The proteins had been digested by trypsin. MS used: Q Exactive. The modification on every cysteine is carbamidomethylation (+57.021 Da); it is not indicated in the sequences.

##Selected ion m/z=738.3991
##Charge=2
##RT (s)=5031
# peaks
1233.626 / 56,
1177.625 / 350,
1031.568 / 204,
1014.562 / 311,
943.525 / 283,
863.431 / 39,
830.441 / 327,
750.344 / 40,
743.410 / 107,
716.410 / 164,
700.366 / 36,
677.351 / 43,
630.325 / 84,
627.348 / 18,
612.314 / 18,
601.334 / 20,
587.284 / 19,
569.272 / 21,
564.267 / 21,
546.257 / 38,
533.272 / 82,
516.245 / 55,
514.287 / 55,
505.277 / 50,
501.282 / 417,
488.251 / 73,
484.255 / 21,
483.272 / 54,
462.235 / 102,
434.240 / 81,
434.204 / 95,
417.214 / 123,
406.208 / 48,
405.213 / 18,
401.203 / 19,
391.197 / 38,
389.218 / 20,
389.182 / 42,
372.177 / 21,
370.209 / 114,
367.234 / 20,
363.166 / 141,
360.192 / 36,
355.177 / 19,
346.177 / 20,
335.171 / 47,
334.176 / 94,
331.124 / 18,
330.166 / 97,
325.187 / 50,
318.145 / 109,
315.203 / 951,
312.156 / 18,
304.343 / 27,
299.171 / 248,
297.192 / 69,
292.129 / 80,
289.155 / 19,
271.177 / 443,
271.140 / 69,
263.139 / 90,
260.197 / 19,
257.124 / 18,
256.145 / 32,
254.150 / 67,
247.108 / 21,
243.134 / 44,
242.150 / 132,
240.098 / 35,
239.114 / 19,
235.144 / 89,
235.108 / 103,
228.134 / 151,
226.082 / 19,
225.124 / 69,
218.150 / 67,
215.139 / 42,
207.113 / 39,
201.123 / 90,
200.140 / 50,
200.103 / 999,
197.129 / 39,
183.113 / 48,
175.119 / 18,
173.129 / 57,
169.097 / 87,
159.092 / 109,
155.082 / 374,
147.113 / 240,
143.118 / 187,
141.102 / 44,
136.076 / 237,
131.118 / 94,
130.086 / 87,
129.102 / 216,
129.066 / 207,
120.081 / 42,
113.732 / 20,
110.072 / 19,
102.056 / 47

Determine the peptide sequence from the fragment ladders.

Precursor: m/z 738.3991; charge: 2+; neutral mass: 1474.784 Da.

In the y series, reading runs from the C-terminus and begins at water plus a proton (19.018):
y1 147.113: +128.095 = K
y2 218.150: +71.037 = A
y3 315.203: +97.053 = P
y4 501.282: +186.079 = W
y5 630.325: +129.043 = E
y6 743.410: +113.085 = L/I
y7 830.441: +87.031 = S
y8 943.525: +113.084 = L/I
y9 1014.562: +71.037 = A
y10 1177.625: +163.063 = Y
The gap from the last y ion to the whole peptide (MH+) is 298.17, which corresponds to a gap that this step does not resolve

b-ion ladder, read starting at the N-terminus, from a single proton (1.007):
b? 129.066: +128.059 = possibly Q, or A + G
b? 200.103: +71.037 = A
b? 299.171: +99.068 = V
b? 462.235: +163.064 = Y
b? 533.272: +71.037 = A

Together the steps give [gap 128.059]AVYALSLEWPAK, with each open stretch written as its mass. Each L may be isoleucine.

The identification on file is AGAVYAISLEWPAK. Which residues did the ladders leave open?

- AG: calculated 128.059, observed 128.059
Calculated mass 1474.782 Da; observed 1474.784 Da.

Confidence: 0.99
Assignments: {"200.103": "b3", "315.203": "y3", "271.177": "a4", "501.282": "y4", "1177.625": "y10", "830.441": "y7", "1014.562": "y9", "943.525": "y8", "299.171": "b4", "147.113": "y1", "136.076": "immonium Y", "129.102": "y1-18", "129.066": "b2", "228.134": "internal-GAV", "159.092": "immonium W", "743.410": "y6", "235.108": "internal-YA", "462.235": "b5", "330.166": "internal-SLE", "334.176": "internal-AVY", "201.123": "y2-17", "263.139": "internal-VY", "235.144": "internal-VY-28", "130.086": "y1-17", "169.097": "internal-PA", "630.325": "y5", "533.272": "b6", "434.240": "a5", "225.124": "internal-LE-18", "297.192": "y3-18", "218.150": "y2", "516.245": "internal-SLEW", "483.272": "y4-18", "200.140": "y2-18", "505.277": "a6", "102.056": "immonium E", "141.102": "internal-PA-28", "243.134": "internal-LE", "215.139": "internal-LE-28", "207.113": "internal-YA-28", "391.197": "internal-GAVY", "484.255": "y4-17", "355.177": "internal-WPA", "312.156": "internal-SLE-18", "612.314": "y5-18", "405.213": "internal-AVYA"}